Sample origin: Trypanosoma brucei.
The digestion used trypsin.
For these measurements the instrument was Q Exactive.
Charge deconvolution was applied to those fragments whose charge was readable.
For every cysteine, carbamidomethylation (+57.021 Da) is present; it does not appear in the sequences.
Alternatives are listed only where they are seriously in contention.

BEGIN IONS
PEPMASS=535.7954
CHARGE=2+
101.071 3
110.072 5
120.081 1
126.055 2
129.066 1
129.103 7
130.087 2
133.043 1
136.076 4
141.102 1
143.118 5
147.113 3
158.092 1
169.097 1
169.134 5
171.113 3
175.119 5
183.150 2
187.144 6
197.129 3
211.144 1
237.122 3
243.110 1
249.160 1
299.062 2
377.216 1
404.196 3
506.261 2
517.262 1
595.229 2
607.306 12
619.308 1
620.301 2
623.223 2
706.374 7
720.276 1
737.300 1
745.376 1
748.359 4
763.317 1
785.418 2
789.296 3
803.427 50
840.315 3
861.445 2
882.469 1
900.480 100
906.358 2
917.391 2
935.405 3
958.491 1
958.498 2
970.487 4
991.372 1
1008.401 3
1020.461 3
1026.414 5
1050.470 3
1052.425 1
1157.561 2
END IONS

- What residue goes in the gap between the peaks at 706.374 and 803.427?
  That is a gap of 97.053, so it matches proline (P) (residue mass 97.053).

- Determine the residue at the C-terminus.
  Arginine, written R.

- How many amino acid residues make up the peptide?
  The peptide has 10 residues.

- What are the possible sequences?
    VAPPVTETTR | 0.99

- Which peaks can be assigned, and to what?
  - 141.102: internal AP-CO
- 143.118: a2
- 158.092: y1-NH3
- 169.097: internal AP
- 169.134: internal PV-CO
- 171.113: b2
- 175.119: y1
- 197.129: internal PV
- 377.216: y3
- 506.261: y4
- 607.306: y5
- 706.374: y6
- 785.418: y7-H2O
- 803.427: y7
- 882.469: y8-H2O
- 900.480: y8